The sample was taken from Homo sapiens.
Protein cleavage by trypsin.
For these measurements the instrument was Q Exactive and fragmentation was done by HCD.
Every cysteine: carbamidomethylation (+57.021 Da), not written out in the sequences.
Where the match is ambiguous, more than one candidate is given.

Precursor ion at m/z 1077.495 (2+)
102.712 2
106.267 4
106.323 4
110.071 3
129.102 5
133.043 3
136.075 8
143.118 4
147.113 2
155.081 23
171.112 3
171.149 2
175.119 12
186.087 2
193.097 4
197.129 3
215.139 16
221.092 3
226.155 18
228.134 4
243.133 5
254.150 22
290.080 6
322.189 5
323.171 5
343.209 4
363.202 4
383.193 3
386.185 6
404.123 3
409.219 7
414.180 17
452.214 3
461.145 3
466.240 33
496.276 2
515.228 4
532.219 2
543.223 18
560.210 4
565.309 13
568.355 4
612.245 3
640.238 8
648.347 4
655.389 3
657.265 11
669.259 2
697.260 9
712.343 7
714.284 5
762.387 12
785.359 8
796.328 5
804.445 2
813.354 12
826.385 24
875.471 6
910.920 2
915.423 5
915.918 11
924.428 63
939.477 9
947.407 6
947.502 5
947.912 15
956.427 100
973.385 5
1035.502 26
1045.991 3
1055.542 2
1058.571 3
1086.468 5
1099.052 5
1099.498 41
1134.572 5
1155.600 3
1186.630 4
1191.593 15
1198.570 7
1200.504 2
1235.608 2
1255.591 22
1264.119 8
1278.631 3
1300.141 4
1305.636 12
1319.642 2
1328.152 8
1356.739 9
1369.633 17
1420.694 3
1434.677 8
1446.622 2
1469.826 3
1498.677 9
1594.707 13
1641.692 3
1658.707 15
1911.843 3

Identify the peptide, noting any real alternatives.
EIPGVCENGVCINM(ox)VGSFR (confident)

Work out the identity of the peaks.
  133.043 C(cam) immonium
  155.081 internal-PG
  175.119 y1
  215.139 a2
  228.134 internal-IN
  243.133 b2
  254.150 internal-PGV
  290.080 internal-CE
  322.189 y2
  404.123 internal-CEN
  409.219 y3
  414.180 internal-PGVC
  461.145 internal-CENG
  466.240 y4
  496.276 b5
  543.223 internal-PGVCE
  565.309 y5
  648.347 y6-CH4SO
  657.265 internal-PGVCEN
  712.343 y6
  762.387 y7-CH4SO
  826.385 y7
  875.471 y8-CH4SO
  939.477 y8
  947.912 y17-NH3 2+
  1035.502 y9-CH4SO
  1099.498 y9
  1134.572 y10-CH4SO
  1191.593 y11-CH4SO
  1198.570 y10
  1255.591 y11
  1305.636 y12-CH4SO
  1369.633 y12
  1434.677 y13-CH4SO
  1498.677 y13
  1594.707 y14-CH4SO
  1641.692 y14-NH3
  1658.707 y14
  1911.843 y17

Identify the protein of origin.
Fibrillin-1 (FBN1, P35555), residues 1772 to 1790.

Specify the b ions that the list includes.
b2 and b5.

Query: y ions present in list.
y1, y2, y3, y4, y5, y6, y7, y8, y9, y10, y11, y12, y13, y14 and y17.